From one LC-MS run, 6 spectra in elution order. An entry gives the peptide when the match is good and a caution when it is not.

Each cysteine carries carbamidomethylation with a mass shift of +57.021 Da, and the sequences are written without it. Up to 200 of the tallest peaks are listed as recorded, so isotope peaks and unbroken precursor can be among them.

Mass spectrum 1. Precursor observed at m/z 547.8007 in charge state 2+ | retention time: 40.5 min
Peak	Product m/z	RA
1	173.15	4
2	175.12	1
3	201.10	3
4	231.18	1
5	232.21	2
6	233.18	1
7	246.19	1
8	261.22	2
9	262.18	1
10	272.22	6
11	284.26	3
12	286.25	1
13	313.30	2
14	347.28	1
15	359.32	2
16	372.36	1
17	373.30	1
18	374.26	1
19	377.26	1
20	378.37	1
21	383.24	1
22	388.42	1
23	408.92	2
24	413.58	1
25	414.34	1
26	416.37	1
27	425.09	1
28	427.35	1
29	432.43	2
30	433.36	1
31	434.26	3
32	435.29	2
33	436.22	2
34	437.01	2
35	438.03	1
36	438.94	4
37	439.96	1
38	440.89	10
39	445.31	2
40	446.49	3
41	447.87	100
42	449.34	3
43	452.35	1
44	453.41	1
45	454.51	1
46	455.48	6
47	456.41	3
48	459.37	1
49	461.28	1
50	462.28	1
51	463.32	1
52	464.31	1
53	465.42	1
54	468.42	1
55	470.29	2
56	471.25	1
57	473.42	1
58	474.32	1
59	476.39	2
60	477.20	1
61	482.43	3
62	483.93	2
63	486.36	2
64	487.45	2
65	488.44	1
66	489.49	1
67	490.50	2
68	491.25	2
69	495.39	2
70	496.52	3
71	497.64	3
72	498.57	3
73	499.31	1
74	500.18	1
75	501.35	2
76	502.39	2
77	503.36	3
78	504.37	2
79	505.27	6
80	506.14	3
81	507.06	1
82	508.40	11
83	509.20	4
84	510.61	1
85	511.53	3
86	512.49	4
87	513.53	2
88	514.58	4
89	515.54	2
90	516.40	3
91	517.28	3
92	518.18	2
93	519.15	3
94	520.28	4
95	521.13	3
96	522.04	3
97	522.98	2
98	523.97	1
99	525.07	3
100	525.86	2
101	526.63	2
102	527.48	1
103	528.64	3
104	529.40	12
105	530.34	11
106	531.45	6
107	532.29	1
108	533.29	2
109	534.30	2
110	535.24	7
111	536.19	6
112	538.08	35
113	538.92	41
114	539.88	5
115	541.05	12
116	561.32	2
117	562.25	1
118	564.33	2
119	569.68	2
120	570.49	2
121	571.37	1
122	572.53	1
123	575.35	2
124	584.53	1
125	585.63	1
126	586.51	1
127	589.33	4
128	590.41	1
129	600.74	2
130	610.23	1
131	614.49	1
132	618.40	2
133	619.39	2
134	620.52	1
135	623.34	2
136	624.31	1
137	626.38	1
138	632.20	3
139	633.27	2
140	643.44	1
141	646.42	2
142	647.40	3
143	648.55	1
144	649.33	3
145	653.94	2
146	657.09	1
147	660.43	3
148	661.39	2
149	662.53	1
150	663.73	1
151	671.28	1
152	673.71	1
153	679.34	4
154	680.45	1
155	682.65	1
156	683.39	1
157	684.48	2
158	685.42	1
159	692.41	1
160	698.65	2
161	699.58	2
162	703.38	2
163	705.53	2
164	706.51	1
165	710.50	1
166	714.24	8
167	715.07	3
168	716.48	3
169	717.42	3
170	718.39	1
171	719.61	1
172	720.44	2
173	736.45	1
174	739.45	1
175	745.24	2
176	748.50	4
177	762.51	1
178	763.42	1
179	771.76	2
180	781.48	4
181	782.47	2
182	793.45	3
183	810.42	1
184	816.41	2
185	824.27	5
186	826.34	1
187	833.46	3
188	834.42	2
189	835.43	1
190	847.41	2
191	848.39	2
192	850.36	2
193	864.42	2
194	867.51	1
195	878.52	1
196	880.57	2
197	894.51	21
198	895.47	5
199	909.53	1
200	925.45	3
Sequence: FLTERTATR
ID confidence: 25%
Alternative assignments: something unlisted (75%)
Measured neutral mass: 1093.587 Da
Marked peaks: b2 = 261.22; y4 = 447.87; precursor-H2O^2 = 538.92; b5 = 647.40; b5 M+1 = 648.55; b6 = 748.50; y7-H2O = 816.41

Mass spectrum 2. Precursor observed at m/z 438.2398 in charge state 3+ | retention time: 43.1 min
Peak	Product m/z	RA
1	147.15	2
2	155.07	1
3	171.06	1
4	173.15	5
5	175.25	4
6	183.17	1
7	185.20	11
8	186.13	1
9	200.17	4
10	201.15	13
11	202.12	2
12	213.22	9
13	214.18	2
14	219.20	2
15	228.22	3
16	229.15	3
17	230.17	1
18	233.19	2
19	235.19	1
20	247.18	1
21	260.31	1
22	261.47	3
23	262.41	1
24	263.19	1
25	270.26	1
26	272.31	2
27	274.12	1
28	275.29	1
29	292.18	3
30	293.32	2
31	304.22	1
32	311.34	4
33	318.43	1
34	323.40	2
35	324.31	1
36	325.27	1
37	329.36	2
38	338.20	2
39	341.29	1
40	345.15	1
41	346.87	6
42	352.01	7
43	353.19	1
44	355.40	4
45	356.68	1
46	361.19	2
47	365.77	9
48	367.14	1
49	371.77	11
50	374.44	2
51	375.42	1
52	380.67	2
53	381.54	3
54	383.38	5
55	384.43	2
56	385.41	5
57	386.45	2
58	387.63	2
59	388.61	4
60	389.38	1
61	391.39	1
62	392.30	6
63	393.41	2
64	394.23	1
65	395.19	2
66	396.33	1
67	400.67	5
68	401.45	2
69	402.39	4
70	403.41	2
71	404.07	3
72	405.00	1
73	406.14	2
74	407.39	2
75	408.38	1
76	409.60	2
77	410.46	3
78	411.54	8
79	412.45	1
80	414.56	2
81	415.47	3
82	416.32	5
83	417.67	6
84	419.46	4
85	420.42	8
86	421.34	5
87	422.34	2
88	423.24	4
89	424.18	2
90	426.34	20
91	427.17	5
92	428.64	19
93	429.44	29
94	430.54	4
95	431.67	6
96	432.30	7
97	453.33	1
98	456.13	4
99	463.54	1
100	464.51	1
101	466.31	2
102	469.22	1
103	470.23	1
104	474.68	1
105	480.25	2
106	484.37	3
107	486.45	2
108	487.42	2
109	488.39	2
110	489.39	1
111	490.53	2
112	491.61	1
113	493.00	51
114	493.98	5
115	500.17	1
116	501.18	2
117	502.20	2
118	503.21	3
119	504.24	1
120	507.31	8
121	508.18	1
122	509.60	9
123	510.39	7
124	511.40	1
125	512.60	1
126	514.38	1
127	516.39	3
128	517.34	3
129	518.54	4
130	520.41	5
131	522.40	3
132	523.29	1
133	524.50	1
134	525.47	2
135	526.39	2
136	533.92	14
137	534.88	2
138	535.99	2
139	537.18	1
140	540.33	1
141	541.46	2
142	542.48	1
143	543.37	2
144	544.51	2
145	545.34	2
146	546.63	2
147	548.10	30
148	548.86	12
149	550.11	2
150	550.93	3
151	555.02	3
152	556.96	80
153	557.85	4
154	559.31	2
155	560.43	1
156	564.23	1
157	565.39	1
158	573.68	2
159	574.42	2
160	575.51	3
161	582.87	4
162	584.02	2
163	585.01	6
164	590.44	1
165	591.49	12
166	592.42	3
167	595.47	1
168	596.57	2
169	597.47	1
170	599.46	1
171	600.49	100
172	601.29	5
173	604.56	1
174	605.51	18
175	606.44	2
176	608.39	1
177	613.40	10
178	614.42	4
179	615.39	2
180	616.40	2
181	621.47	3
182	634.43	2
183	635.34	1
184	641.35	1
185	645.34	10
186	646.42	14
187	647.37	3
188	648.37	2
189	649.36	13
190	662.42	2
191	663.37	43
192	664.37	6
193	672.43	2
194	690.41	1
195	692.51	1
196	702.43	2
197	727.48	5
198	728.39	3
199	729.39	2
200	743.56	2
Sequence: ISQYEAVHPIR
ID confidence: 98%
Alternative assignments: -
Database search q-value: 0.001
Measured neutral mass: 1311.698 Da
Marked peaks: b2 = 201.15; y9^3 = 371.77; y8^2 = 493.00; y4 = 522.40; y4 M+1 = 523.29; y9^2 = 556.96; y10-H2O^2 = 591.49; y10^2 = 600.49

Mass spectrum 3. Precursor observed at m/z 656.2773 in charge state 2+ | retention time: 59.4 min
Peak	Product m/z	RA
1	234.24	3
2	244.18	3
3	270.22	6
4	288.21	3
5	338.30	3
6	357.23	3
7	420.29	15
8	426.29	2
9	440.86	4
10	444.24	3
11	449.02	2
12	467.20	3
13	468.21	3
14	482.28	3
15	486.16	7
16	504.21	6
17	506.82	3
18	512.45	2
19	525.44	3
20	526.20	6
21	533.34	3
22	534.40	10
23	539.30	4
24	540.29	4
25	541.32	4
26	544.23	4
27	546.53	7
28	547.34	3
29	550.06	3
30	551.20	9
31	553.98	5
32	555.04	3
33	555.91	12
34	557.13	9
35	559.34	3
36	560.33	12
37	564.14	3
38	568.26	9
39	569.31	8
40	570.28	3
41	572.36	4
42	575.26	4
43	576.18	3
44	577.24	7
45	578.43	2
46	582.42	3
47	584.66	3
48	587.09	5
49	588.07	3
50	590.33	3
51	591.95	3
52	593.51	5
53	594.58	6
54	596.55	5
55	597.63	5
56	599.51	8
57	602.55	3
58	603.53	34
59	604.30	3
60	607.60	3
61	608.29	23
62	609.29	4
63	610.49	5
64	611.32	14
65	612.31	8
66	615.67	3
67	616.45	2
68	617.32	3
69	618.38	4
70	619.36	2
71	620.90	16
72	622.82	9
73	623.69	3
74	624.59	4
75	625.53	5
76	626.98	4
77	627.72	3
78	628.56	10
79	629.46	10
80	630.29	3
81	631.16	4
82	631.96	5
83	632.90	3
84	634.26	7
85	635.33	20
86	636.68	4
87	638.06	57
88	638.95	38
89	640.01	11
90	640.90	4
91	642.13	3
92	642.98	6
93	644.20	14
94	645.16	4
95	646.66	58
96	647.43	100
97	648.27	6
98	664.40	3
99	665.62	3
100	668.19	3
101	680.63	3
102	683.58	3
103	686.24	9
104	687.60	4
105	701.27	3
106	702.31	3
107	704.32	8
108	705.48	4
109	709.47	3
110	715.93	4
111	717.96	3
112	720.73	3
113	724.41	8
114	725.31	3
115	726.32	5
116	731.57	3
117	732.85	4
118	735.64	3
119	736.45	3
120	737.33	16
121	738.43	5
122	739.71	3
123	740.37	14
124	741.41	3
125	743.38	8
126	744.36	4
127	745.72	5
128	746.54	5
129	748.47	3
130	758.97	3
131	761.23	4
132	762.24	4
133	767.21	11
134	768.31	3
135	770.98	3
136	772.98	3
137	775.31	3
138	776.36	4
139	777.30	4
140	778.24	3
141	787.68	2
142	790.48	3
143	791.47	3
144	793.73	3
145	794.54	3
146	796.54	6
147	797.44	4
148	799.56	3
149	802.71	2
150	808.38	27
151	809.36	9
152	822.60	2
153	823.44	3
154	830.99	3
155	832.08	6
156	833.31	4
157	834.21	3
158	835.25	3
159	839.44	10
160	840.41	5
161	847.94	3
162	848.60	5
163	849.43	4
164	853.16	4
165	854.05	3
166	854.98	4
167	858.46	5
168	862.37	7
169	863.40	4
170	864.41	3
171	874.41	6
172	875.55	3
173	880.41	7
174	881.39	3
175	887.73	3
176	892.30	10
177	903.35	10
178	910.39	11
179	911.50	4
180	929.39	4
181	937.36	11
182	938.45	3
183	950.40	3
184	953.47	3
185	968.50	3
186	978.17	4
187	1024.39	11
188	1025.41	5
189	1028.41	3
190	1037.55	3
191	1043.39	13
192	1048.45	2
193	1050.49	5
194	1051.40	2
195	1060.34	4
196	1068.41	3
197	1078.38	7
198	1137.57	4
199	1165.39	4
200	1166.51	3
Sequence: GTESEAEGMWSK
ID confidence: 99%
Alternative assignments: -
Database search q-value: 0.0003
Measured neutral mass: 1310.540 Da
Marked peaks: y2 = 234.24; b3 = 288.21; y3 = 420.29; b5-H2O = 486.16; b5 = 504.21; y4 = 551.20; y10-H2O^2 = 568.26; b6 = 575.26; y5 = 608.29; y5 M+1 = 609.29; precursor-H2O^2 = 647.43; b7-H2O = 686.24; b7 = 704.32; b7 M+1 = 705.48; y6 = 737.33; y6 M+1 = 738.43; b8-H2O = 743.38; b8-H2O M+1 = 744.36; y7 = 808.38; y7 M+1 = 809.36; b9 = 892.30; y8 = 937.36; y8 M+1 = 938.45; y9 = 1024.39; y9 M+1 = 1025.41; b10 = 1078.38

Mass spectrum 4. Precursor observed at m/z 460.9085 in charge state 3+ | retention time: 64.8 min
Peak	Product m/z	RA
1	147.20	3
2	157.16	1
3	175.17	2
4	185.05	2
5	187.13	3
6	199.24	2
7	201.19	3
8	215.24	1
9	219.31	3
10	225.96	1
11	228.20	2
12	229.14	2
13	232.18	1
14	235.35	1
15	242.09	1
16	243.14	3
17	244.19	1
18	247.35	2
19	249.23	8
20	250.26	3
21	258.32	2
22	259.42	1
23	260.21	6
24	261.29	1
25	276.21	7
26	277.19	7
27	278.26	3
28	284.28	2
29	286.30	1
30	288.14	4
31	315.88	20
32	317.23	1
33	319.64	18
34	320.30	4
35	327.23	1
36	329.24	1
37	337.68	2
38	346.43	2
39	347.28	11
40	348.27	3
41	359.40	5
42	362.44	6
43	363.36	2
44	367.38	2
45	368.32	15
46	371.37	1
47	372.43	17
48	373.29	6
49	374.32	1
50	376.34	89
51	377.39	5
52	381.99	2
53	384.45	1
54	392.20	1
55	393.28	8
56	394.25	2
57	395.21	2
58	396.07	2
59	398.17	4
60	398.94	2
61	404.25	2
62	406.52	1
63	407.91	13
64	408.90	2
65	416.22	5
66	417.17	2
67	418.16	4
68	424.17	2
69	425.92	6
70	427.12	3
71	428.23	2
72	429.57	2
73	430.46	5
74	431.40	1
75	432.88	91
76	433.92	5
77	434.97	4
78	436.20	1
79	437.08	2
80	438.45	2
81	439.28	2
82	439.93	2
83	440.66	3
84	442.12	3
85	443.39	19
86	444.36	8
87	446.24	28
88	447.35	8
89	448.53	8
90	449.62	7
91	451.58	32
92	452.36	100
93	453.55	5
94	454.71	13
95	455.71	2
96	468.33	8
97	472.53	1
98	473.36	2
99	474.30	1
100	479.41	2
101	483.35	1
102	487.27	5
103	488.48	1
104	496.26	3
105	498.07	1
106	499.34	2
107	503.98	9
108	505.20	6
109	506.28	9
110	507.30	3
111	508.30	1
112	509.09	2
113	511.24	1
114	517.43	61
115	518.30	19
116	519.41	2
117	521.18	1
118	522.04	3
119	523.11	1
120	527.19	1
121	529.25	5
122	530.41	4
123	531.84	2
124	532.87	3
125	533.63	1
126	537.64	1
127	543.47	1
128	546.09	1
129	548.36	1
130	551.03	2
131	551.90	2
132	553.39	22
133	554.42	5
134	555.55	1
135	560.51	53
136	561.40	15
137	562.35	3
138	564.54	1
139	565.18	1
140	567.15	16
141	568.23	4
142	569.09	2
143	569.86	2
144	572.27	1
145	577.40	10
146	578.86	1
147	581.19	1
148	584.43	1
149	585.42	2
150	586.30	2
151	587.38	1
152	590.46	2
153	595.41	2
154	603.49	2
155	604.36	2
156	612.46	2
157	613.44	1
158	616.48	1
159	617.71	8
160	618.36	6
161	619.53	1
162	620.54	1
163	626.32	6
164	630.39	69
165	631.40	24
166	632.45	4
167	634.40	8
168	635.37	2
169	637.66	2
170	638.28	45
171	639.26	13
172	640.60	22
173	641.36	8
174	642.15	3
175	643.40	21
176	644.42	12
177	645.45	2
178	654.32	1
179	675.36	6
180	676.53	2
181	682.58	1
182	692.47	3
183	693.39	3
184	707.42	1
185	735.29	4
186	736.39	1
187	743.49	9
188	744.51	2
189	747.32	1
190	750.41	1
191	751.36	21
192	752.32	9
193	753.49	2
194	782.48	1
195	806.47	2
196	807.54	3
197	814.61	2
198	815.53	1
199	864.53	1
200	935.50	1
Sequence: HGDAGEAIIAVAEK
ID confidence: 99%
Alternative assignments: -
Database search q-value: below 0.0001
Measured neutral mass: 1379.704 Da
Marked peaks: y1 = 147.20; y2 = 276.21; y6^2 = 315.88; b7^2 = 319.64; y3 = 347.28; y7^2 = 372.43; b8^2 = 376.34; y8^2 = 407.91; b9^2 = 432.88; y4 = 446.24; y4 M+1 = 447.35; y5-H2O = 499.34; y5 = 517.43; y5 M+1 = 518.30; b12^2 = 553.39; b6 = 567.15; b6 M+1 = 568.23; b13^2 = 617.71; y6 = 630.39; y6 M+1 = 631.40; b7 = 638.28; b7 M+1 = 639.26; y7 = 743.49; y7 M+1 = 744.51; b8 = 751.36; b8 M+1 = 752.32

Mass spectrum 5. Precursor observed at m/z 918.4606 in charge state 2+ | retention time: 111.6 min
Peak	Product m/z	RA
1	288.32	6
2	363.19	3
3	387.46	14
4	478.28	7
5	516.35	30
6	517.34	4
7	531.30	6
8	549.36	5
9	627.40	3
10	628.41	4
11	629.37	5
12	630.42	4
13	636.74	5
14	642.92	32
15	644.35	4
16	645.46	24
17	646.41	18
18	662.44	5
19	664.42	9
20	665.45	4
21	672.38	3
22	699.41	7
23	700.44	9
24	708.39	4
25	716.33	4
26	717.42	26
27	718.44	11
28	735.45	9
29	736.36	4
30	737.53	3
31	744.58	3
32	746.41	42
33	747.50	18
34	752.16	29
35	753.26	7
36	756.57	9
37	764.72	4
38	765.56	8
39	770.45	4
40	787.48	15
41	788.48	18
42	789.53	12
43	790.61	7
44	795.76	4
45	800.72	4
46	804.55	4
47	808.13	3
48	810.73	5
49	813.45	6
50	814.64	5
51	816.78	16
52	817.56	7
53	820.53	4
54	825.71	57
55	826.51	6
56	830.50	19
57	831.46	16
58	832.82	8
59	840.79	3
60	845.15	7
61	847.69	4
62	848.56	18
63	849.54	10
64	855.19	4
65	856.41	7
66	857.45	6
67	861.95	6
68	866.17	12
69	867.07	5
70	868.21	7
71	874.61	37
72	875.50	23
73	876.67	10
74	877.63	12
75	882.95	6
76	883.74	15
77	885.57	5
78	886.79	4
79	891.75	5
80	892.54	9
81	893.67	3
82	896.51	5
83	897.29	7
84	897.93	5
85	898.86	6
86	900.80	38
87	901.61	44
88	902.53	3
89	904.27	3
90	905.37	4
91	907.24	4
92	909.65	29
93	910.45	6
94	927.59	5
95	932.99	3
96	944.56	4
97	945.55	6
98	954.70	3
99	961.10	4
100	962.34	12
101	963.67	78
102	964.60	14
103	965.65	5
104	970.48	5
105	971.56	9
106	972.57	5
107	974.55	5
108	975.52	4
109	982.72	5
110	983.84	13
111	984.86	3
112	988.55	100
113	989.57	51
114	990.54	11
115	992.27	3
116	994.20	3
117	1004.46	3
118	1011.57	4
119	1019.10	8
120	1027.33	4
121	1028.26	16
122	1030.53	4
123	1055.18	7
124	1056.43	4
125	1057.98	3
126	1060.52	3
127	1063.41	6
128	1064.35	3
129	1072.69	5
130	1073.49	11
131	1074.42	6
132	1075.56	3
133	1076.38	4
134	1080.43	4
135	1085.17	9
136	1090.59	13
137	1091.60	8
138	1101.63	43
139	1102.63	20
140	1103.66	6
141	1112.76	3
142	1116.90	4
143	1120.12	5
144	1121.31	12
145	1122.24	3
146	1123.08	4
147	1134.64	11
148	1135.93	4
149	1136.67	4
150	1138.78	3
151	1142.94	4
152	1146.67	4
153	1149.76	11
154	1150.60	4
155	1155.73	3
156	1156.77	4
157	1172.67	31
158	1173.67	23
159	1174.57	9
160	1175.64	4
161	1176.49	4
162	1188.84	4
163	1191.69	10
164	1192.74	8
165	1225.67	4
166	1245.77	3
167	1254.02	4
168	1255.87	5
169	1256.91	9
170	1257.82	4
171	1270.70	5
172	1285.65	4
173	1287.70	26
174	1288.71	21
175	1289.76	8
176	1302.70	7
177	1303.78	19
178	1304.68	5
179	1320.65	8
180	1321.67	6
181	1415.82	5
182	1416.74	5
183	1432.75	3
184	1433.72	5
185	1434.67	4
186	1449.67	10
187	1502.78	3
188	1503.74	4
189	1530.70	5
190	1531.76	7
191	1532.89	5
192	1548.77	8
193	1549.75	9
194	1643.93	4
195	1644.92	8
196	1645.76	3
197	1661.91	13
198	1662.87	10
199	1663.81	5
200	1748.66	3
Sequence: SVFSQDALNQTEEVLR
ID confidence: 99%
Alternative assignments: -
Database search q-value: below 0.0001
Measured neutral mass: 1834.907 Da
Marked peaks: y2 = 288.32; y3 = 387.46; y4 = 516.35; y4 M+1 = 517.34; b5-H2O = 531.30; b5 = 549.36; y5-H2O = 627.40; y5-NH3 = 628.41; y5 = 645.46; b6 = 664.42; b6 M+1 = 665.45; b7-H2O = 717.42; b7 = 735.45; b7 M+1 = 736.36; y6 = 746.41; y6 M+1 = 747.50; y13^2 = 752.16; y14^2 = 825.71; b8-H2O = 830.50; b8 = 848.56; b8 M+1 = 849.54; y7 = 874.61; y7 M+1 = 875.50; precursor-H2O^2 = 909.65; b9-H2O = 944.56; b9-NH3 = 945.55; y8-NH3 = 971.56; y8-NH3 M+1 = 972.57; y8 = 988.55; y8 M+1 = 989.57; b10-NH3 = 1073.49; b10-NH3 M+1 = 1074.42; b10 = 1090.59; b10 M+1 = 1091.60; y9 = 1101.63; y9 M+1 = 1102.63; y10 = 1172.67; y10 M+1 = 1173.67; b11 = 1191.69; b11 M+1 = 1192.74; y11-NH3 = 1270.70; y11 = 1287.70; y11 M+1 = 1288.71; b12-H2O = 1302.70; b12 = 1320.65; b12 M+1 = 1321.67; y12 = 1415.82; b13-NH3 = 1432.75; b13 = 1449.67; y13 = 1502.78; b14-H2O = 1530.70; b14-NH3 = 1531.76; b14-NH3 M+1 = 1532.89; b14 = 1548.77; b14 M+1 = 1549.75; b15 = 1661.91; b15 M+1 = 1662.87

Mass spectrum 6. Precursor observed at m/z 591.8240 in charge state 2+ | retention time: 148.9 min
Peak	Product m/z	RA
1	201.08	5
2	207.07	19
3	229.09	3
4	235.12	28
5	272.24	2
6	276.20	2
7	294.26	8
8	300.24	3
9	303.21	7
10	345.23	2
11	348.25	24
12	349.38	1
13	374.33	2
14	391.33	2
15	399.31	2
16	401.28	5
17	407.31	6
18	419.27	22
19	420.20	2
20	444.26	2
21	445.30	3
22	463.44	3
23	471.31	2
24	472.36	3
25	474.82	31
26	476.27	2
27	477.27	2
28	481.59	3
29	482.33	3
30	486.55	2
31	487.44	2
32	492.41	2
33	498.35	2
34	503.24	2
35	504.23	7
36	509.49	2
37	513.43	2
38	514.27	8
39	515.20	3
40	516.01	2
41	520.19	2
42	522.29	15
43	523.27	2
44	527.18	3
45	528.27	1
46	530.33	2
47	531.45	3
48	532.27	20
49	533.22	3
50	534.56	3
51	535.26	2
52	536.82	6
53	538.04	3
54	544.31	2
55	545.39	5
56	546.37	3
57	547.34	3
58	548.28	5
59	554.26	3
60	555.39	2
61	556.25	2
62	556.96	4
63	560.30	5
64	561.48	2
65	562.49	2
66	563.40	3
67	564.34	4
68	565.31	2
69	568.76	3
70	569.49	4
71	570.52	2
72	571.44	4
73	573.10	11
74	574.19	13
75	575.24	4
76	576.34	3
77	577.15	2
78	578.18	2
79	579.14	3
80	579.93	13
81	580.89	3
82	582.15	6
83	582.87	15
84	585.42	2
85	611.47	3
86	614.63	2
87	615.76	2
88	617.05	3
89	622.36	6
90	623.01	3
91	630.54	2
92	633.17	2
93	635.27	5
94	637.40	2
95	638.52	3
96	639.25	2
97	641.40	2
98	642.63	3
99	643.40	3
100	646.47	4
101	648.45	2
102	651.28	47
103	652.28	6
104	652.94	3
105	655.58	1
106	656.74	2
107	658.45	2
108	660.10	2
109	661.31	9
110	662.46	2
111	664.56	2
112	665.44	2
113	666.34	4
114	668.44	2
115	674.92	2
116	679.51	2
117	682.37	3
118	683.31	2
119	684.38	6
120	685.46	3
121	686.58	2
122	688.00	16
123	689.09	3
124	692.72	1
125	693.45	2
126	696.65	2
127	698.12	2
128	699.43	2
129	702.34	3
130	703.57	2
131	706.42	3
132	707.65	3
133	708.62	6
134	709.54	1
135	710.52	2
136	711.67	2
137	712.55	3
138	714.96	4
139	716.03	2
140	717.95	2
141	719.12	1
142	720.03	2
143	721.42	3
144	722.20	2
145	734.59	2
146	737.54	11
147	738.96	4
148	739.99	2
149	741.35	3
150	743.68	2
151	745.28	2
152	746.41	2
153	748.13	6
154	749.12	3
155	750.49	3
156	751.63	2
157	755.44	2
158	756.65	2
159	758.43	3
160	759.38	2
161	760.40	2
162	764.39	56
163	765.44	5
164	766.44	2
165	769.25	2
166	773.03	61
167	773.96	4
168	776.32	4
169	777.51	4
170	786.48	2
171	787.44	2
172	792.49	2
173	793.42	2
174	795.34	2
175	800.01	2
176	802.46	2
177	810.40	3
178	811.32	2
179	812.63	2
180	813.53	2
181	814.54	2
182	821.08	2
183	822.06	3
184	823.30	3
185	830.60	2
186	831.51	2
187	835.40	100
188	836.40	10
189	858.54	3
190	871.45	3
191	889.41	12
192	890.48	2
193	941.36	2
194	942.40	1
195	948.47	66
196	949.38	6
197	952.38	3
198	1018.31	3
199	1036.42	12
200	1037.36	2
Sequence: SFIALEDLFK
ID confidence: 99%
Alternative assignments: -
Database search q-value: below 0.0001
Measured neutral mass: 1181.633 Da
Marked peaks: a2 = 207.07; b2 = 235.12; b3 = 348.25; y3 = 407.31; b4 = 419.27; b4 M+1 = 420.20; y8^2 = 474.82; b5-H2O = 514.27; b5-H2O M+1 = 515.20; y4 = 522.29; y4 M+1 = 523.27; b5 = 532.27; b5 M+1 = 533.22; precursor-H2O^2 = 582.87; y5 = 651.28; y5 M+1 = 652.28; b6 = 661.31; b6 M+1 = 662.46; y6 = 764.39; y6 M+1 = 765.44; b7 = 776.32; y7 = 835.40; y7 M+1 = 836.40; b8-H2O = 871.45; b8 = 889.41; b8 M+1 = 890.48; y8 = 948.47; y8 M+1 = 949.38; b9 = 1036.42; b9 M+1 = 1037.36

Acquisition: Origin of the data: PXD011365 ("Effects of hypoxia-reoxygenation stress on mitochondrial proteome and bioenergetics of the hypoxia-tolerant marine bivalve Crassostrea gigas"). The sample is from Magallana gigas. Sample details: material: gill mitochondria; extract: phosphoprotein-enriched mitochondrial proteins. The proteins were cleaved with trypsin. Peptide fragmentation: CID. Fragment m/z values are accurate only to about 0.5.